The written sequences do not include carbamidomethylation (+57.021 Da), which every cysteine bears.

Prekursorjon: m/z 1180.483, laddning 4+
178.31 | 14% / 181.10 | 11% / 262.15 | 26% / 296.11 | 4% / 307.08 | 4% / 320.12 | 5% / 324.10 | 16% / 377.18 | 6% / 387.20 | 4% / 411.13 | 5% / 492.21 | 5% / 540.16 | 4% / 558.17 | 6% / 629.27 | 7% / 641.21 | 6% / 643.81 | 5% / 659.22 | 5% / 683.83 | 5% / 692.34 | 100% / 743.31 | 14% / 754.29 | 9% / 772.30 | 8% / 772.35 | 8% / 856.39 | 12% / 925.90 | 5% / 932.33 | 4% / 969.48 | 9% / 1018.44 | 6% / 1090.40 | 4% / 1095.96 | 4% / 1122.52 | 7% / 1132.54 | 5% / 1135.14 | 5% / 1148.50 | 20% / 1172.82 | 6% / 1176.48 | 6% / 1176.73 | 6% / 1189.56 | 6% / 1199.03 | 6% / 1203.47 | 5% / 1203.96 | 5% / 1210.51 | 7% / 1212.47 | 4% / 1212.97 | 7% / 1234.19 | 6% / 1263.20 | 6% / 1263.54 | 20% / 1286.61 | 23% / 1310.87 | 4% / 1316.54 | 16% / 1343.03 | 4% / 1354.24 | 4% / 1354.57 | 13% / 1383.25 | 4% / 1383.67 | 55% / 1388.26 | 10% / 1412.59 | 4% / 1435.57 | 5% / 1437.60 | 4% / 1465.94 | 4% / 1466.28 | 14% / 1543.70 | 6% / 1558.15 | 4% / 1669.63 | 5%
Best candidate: YCSM[Oxidation]TLCSALNCQYQCHETPYGGACFCPPGYIINHN[Deamidated]DSR
P(correct): 98%
Elemental formula: C197H288N56O66S7; Explained intensity: 82%; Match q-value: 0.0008; Neutral mass: 4717.903 Da; Stretches of unproven order: Y1-C2, N11-H17, P20-Y21, G22-A24, C25-F26, S38-R39
Interpreted peaks: y2 (262.15) | a2 (296.11) | b2 (324.10) | y3 (377.18) | b3 (411.13) | y4 (492.21) | b4-H2O (540.16) | b4 (558.17) | y5 (629.27) | b5-H2O (641.21) | y11++ (643.81) | b5 (659.22) | y12-NH3++ (683.83) | y12++ (692.34) | y6 (743.31) | b6-H2O (754.29) | b6 (772.30) | y13++ (772.35) | y7 (856.39) | y15++ (925.90) | b7 (932.33) | y8 (969.48) | y18++ (1018.44) | b9 (1090.40) | y9 (1132.54) | y20++ (1148.50) | y29+++ (1172.82) | y10 (1189.56) | y21++ (1199.03) | b19-NH3++ (1203.96) | y30+++ (1210.51) | b19++ (1212.47) | b19++ isotope (1212.97) | y31+++ (1234.19) | y32+++ (1263.20) | y22++ (1263.54) | y11 (1286.61) | y33+++ (1316.54) | y34+++ (1354.24) | y34+++ isotope (1354.57) | y12 (1383.67) | y37+++ (1465.94) | y37+++ isotope (1466.28) | y13 (1543.70)

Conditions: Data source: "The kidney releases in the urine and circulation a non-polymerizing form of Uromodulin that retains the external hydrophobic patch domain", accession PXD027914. Taxonomy: Homo sapiens. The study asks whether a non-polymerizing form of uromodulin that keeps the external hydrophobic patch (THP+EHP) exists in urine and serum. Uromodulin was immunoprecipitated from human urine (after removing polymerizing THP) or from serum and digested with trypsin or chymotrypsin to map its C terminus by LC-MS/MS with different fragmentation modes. Experimental condition: method: Orbitrap Fusion Lumos, trypsin digest, EThcD. The protease here was trypsin. Acquired with HCD fragmentation.